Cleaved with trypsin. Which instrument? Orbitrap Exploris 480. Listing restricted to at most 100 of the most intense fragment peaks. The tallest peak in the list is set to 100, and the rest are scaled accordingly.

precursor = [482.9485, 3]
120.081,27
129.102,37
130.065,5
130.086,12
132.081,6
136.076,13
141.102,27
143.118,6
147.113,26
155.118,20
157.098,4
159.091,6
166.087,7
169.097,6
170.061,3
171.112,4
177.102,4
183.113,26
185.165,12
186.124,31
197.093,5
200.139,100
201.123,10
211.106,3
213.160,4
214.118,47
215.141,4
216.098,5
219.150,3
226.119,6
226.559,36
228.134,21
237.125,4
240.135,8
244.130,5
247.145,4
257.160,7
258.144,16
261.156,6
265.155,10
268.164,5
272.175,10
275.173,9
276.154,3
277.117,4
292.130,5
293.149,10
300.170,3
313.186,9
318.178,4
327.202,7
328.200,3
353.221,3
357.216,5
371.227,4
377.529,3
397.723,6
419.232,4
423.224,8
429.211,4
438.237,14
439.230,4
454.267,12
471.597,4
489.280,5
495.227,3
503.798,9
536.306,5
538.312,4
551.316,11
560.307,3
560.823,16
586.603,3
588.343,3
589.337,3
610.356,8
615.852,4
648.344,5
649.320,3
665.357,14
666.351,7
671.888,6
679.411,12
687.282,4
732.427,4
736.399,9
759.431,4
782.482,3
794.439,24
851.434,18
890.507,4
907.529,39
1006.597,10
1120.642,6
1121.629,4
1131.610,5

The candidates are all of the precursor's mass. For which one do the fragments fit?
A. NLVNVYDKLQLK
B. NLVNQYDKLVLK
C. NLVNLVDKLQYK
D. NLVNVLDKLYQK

D. Matched b and y ions per candidate: 10 for A, 8 for B, 13 for C and 16 for D.

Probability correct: 0.99
Peak assignments: y1-H2O (129.10); y1-NH3 (130.09); Imm-Y (136.08); y1 (147.11); a2 (200.14); b2-NH3 (211.11); b2 (228.13); y2-H2O (257.16); y2-NH3 (258.14); y2 (275.17); int. VNV (313.19); b3 (327.20); int. LDK (357.22); y6²⁺ (397.72); y3 (438.24); y7²⁺ (454.27); y8²⁺ (503.80); y4 (551.32); y9²⁺ (560.82); y10²⁺ (610.36); y5 (679.41); y6 (794.44); y7-NH3 (890.51); y7 (907.53); y8 (1006.60); y9 (1120.64)
Apparently also in the isolation window: IWEIFEK, 2+, precursor 482.76. Ions: y2 (276.15); b2 (300.17); y3 (423.22); b3 (429.21); y4 (536.31); y6 (851.43)